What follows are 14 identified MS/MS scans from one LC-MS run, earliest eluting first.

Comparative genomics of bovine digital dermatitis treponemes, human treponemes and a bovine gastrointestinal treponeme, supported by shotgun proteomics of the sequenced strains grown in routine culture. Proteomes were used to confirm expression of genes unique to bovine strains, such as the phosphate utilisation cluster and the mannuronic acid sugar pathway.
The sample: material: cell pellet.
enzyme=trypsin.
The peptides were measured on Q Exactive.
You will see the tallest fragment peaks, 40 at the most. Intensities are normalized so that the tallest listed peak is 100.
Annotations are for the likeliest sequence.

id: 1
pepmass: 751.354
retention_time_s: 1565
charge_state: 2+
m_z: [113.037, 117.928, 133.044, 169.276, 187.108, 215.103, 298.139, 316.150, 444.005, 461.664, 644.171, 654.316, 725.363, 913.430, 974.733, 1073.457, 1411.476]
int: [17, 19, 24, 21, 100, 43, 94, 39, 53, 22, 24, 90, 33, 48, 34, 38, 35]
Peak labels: y6 654.316; y7 +A 725.363; y9 +ST 913.430; y10 +C(cam) 1073.457; b2 +DV 215.103; b3 +T 316.150; b3-H2O 298.139; a2 187.108; C(cam) immonium 133.044
Possible identities:
- DVTIC(cam)STAPEGSHK | 0.90
Measured neutral mass: 1500.693 Da

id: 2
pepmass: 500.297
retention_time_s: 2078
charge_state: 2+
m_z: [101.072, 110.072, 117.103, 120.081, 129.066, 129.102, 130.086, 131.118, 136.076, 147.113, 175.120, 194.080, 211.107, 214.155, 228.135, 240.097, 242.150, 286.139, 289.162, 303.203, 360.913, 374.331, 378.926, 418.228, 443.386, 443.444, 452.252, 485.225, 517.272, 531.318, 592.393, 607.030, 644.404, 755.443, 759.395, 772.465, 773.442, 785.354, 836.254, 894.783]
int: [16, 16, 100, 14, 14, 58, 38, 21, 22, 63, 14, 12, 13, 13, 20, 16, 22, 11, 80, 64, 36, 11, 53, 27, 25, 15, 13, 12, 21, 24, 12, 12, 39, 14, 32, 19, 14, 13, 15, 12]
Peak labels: y1 +K 147.113; y3 +GV 303.203; y4 +D 418.228; y5 +I 531.318; y6 +L 644.404; y7 +Q 772.465; b2 +VQ 228.135; y1-H2O 129.102; y1-NH3 130.086; y7-NH3 755.443; b2-NH3 211.107; b4-NH3 452.252; int. IDG 286.139; Q immonium 101.072
Possible identities:
- VQQLIDGVK | 0.99
Measured neutral mass: 998.579 Da

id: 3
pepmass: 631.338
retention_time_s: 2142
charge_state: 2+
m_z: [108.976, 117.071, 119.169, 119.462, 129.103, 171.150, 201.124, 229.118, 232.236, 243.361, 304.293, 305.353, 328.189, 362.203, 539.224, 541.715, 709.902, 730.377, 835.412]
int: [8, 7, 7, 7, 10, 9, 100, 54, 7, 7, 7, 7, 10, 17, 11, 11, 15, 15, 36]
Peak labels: y3 +SQK 362.203; y8 835.412; b2 +DI 229.118; b3 +V 328.189; y1-H2O 129.103; a2 201.124
Possible identities:
- DIVVGSTEVSQK | 0.90
Measured neutral mass: 1260.661 Da

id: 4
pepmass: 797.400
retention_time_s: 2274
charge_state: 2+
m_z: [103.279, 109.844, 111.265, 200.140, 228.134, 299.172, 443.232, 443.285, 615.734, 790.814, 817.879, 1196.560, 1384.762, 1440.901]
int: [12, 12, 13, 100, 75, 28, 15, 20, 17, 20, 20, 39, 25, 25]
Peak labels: y4 443.232; y11 1196.560; b2 +NI 228.134; b3 +A 299.172; a2 200.140
Possible identities:
- NIAVSSTESVYGNPR | 0.90
Measured neutral mass: 1592.785 Da

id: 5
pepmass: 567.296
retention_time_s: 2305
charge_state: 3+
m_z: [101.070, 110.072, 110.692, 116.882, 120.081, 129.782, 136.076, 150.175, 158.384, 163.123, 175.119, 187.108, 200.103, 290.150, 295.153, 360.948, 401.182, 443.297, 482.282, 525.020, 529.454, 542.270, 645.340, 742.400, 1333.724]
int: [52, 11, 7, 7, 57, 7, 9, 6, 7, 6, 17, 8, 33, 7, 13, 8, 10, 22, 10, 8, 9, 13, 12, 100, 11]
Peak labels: y1 +R 175.119; y4 +GIH 482.282; y5 +Y 645.340; y6 +P 742.400; b2 +QA 200.103; y2-NH3 295.153; b4-NH3 401.182; b6-H2O 542.270; a1 101.070; int. AFA 290.150; H immonium 110.072; F immonium 120.081; Y immonium 136.076
Possible identities:
- QAFAAAQAAQPYGIHR | 0.90
Measured neutral mass: 1698.866 Da

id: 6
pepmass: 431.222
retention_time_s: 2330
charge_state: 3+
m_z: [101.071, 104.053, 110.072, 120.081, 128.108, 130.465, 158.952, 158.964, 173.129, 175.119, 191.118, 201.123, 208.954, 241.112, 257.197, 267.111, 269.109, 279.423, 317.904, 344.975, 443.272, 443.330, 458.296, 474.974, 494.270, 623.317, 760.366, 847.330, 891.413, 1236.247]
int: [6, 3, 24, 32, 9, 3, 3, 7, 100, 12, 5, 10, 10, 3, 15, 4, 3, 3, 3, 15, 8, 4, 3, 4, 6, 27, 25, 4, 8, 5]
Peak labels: y1 +R 175.119; y4 +TFA 494.270; y5 +E 623.317; y6 +H 760.366; y7 +M 891.413; b2 +TV 201.123; a2 173.129; int. MH-CO 241.112; int. HE 267.111; int. MH 269.109; M immonium 104.053; H immonium 110.072; F immonium 120.081
Possible identities:
- TVSIMHETFAR | 0.99
Measured neutral mass: 1290.644 Da

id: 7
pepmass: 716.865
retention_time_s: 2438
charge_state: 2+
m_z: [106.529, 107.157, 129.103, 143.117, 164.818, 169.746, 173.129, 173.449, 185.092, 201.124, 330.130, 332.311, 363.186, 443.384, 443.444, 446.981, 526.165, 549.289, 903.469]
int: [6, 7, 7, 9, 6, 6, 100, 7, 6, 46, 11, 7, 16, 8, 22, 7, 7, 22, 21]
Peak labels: y3 +SEK 363.186; y5 +SV 549.289; y9 903.469; b2 +SL 201.124; y1-H2O 129.103; a2 173.129; int. PS 185.092; int. VDD 330.130
Possible identities:
- SLVDDPSAVSVSEK | 0.90
Measured neutral mass: 1431.715 Da

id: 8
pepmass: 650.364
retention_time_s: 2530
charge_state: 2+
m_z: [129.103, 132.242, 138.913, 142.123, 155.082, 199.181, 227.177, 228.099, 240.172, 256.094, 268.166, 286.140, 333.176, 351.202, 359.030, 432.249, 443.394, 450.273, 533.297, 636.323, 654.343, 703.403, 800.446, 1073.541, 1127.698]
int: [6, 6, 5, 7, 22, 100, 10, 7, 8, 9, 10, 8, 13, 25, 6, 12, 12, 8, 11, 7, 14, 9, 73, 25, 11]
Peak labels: y3 +ADK 333.176; y4 +V 432.249; y5 +T 533.297; y7 +GL 703.403; y8 +P 800.446; y11 +DGT 1073.541; b2 +II 227.177; b7 654.343; y1-H2O 129.103; b7-H2O 636.323; a2 199.181; int. PG 155.082; int. PGL 268.166; int. IDG 286.140
Possible identities:
- IIDGTPGLTVADK | 0.99
Measured neutral mass: 1298.713 Da

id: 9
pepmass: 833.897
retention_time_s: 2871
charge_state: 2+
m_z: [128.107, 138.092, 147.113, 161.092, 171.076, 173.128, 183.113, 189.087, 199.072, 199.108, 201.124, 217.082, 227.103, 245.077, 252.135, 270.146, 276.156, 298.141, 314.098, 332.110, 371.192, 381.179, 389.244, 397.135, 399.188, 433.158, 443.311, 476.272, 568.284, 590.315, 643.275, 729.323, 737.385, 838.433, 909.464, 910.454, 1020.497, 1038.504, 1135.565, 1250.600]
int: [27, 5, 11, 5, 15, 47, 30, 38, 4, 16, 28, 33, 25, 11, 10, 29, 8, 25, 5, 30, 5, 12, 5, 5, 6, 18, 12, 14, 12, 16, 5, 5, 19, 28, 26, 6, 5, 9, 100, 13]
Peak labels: y1 +K 147.113; y2 +E 276.156; y3 +L 389.244; y4 +S 476.272; y5 +N 590.315; y6 +F 737.385; y7 +T 838.433; y8 +A 909.464; y9 +E 1038.504; y10 +P 1135.565; y10^2+ 568.284; y11 +D 1250.600; b2 +VT 201.124; y9-H2O 1020.497; b2-H2O 183.113; b3-H2O 270.146; b4-H2O 399.188; a2 173.128; int. TS-CO 161.092; int. TS-H2O 171.076; int. TS 189.087; int. SE-H2O 199.072; int. PE-CO 199.108; int. SE 217.082; int. PE 227.103; int. ED 245.077; int. PEA 298.141; int. SED-H2O 314.098; int. SED 332.110; int. TSED 433.158
Possible identities:
- VTSEDPEATFNSLEK | 0.99
Measured neutral mass: 1665.779 Da

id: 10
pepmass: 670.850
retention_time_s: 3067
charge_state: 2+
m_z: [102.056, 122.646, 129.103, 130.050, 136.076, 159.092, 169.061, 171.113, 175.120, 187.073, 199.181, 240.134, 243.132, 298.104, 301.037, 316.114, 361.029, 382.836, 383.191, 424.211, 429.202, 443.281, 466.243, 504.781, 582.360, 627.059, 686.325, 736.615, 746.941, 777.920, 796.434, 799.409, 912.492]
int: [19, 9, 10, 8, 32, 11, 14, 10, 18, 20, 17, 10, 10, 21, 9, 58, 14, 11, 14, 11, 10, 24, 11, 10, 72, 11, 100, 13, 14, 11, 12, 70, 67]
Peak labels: y1 +R 175.120; y3 +YQ 466.243; y5 +GY 686.325; y6 +I 799.409; y7 +I 912.492; b2 +EG 187.073; b3 +E 316.114; b4 +I 429.202; y8-NH3^2+ 504.781; b2-H2O 169.061; b3-H2O 298.104; a1 102.056; int. IG 171.113; Y immonium 136.076
Possible identities:
- EGEIIIGYYQR | 0.99
Measured neutral mass: 1339.685 Da

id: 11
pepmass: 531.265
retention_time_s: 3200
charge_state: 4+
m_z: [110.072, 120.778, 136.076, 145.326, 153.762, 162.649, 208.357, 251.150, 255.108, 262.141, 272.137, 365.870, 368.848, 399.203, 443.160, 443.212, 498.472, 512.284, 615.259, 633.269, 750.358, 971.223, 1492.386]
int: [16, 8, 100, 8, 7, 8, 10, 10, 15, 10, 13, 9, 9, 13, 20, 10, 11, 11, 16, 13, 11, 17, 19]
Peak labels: y2 +DK 262.141; y3 +H 399.203; y4 +I 512.284; b2 +DR 272.137; b5 +MET 633.269; b2-NH3 255.108; b5-H2O 615.259; int. IH 251.150; H immonium 110.072; Y immonium 136.076
Possible identities:
- DRMETVYDNPYILIHDK | 0.90
Measured neutral mass: 2121.031 Da

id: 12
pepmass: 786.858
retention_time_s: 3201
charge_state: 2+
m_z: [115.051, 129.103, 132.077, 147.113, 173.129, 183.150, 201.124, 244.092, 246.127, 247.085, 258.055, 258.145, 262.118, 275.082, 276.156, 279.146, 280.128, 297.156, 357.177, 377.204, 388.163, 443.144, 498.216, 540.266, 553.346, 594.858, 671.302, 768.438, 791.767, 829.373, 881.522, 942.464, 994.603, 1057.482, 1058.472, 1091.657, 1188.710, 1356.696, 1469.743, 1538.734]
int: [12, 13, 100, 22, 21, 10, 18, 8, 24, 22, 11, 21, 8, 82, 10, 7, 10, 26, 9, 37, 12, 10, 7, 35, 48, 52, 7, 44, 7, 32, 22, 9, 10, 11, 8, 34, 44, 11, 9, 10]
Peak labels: y1 +K 147.113; y2 +E 276.156; y3 +T 377.204; y4 +Y 540.266; y5 +M 671.302; y7 +SA 829.373; y8 +L 942.464; y9 +D 1057.482; b2 +NC(cam) 275.082; b3 +I 388.163; y1-H2O 129.103; y2-H2O 258.145; b2-NH3 258.055; b4-H2O 498.216; a2 247.085; int. IQD 357.177
Possible identities:
- NC(cam)IQDLSAMYTEK | 0.99
Measured neutral mass: 1571.701 Da

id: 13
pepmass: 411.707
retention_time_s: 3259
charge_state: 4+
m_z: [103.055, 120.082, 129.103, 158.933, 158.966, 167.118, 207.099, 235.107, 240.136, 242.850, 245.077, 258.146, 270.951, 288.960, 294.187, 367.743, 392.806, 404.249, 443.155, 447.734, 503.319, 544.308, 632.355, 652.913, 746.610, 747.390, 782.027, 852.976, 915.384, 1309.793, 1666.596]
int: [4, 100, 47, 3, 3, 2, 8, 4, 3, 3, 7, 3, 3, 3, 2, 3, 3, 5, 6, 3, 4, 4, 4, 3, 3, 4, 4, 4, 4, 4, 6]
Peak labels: y3 +KEK 404.249; y4 +V 503.319; y5 +E 632.355; y6 +D 747.390; y7^2+ +F 447.734; y1-H2O 129.103; y2-H2O 258.146; int. DE 245.077; F immonium 120.082
Possible identities:
- MKFDDLFDEVKEK | 0.90
Measured neutral mass: 1642.799 Da

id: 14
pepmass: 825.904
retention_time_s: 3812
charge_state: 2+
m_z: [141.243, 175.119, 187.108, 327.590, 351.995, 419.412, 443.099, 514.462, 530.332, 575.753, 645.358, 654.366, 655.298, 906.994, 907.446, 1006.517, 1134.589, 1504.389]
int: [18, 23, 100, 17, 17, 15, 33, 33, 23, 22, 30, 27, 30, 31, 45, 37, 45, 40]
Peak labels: y1 +R 175.119; y4 +IIE 530.332; y5 +D 645.358; y7 +FD 907.446; y8 +V 1006.517; y10 +GA 1134.589; a2 187.108
Possible identities:
- DVTGGSGAVFDDIIER | 0.90
Measured neutral mass: 1649.793 Da